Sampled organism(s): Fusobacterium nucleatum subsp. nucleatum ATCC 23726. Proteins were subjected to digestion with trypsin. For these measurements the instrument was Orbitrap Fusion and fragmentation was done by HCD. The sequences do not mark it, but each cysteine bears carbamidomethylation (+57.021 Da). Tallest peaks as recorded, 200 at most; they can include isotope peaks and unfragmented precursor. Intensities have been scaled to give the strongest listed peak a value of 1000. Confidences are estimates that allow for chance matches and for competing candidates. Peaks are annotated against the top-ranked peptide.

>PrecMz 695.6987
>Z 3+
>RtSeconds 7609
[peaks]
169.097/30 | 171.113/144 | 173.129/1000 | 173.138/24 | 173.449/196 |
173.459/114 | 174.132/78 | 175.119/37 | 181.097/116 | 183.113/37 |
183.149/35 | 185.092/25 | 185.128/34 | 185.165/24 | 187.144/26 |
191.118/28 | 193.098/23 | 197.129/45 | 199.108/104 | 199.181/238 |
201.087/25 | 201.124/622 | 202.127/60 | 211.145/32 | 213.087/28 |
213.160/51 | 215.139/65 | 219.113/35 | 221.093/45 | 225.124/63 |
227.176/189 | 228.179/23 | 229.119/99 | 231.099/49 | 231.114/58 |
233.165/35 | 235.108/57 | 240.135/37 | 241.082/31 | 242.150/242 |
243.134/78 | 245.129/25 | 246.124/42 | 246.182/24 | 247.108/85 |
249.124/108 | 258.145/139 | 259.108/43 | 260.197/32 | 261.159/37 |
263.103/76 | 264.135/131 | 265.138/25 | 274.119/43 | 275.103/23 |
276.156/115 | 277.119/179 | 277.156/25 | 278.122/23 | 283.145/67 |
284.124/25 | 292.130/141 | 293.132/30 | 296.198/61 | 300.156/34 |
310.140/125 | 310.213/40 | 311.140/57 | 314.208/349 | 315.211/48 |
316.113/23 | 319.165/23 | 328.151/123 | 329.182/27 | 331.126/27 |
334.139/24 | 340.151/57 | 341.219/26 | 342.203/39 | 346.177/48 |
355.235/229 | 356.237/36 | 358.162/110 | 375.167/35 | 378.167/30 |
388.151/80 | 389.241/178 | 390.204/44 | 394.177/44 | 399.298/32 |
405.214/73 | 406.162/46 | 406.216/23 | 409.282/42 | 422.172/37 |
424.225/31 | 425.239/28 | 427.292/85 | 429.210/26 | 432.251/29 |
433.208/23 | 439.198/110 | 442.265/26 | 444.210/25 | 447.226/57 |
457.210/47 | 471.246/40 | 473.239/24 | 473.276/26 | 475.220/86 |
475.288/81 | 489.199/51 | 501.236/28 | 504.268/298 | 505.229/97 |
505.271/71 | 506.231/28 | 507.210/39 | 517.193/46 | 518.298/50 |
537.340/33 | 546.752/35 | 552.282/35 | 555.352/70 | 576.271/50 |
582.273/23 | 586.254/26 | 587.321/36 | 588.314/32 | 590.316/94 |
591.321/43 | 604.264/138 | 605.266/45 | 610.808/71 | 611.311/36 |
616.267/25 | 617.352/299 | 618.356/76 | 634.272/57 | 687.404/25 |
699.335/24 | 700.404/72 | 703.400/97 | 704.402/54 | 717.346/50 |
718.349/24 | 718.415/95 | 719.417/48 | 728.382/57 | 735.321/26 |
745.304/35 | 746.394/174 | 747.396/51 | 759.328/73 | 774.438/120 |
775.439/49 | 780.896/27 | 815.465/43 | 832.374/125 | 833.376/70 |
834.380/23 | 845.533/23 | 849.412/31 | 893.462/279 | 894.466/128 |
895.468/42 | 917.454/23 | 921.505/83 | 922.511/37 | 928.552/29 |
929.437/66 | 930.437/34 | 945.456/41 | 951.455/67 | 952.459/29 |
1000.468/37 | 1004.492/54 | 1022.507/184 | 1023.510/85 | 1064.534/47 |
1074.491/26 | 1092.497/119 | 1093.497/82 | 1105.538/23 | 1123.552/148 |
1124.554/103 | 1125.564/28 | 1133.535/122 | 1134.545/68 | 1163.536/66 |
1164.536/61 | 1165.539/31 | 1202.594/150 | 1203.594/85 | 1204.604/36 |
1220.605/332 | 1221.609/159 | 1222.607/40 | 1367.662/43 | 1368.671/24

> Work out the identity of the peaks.
171.113 int(PT-28)
173.129 a2
181.097 int(PT-18)
183.113 b2-18
185.165 int(VL-28)
199.108 int(PT)
199.181 int(LI-28)
201.124 b2
202.127 b2 iso1
213.087 int(TE-18)
213.160 int(VL)
215.139 int(EI-28)
225.124 int(EI-18)
227.176 int(LI)
228.179 int(LI) iso1
229.119 int(ID)
231.099 int(TE)
242.150 int(IQ)
243.134 int(EI)
245.129 int(FP)
249.124 int(EF-28)
258.145 y2-18
259.108 int(EF-18)
264.135 int(QY-28)
265.138 int(QY-28) iso1
276.156 y2
277.119 int(EF)
278.122 int(EF) iso1
283.145 int(YF-28)
292.130 int(QY)
293.132 int(QY) iso1
296.198 b3-18
310.140 int(PTE-18)
311.140 int(YF)
314.208 b3
315.211 b3 iso1
328.151 int(PTE)
340.151 int(EID-18)
342.203 int(IDL)
346.177 int(FPT)
355.235 int(LIQ)
356.237 int(LIQ) iso1
358.162 int(EID)
378.167 int(TEF)
388.151 int(EFE-18)
389.241 y3
390.204 int(FEI)
399.298 a4
405.214 int(IQY)
406.162 int(EFE)
406.216 int(IQY) iso1
409.282 b4-18
427.292 b4
439.198 int(QYF)
471.246 int(EIDL)
475.220 int(FPTE)
504.268 y4
505.229 int(FEID)
505.271 y4 iso1
506.231 int(FEID) iso1
507.210 int(TEFE)
518.298 int(LIQY)
537.340 b5-18
552.282 int(IQYF)
555.352 b5
604.264 int(PTEFE)
605.266 int(PTEFE) iso1
610.808 y10^2
611.311 y10^2 iso1
617.352 y5
618.356 y5 iso1
700.404 b6-18
717.346 int(PTEFEI)
718.349 int(PTEFEI) iso1
718.415 b6
719.417 b6 iso1
728.382 y6-18
746.394 y6
747.396 y6 iso1
893.462 y7
894.466 y7 iso1
895.468 y7 iso2
1004.492 y8-18
1022.507 y8
1023.510 y8 iso1
1105.538 y9-18
1123.552 y9
1124.554 y9 iso1
1125.564 y9 iso2
1202.594 y10-18
1203.594 y10-18 iso1
1204.604 y10-18 iso2
1220.605 y10
1221.609 y10 iso1
1222.607 y10 iso2

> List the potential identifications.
{"TVLIQYFPTEFEIDLEK": "confident"}
Looks chimeric with: YGITREEQDAFALDSQLK/3 at m/z 695.35, with b2 221.093, y2 260.197, y4 475.288, y5 590.316, y6 703.400, y7 774.438, b7 849.412, y8 921.505, b9 1092.497, b10 1163.536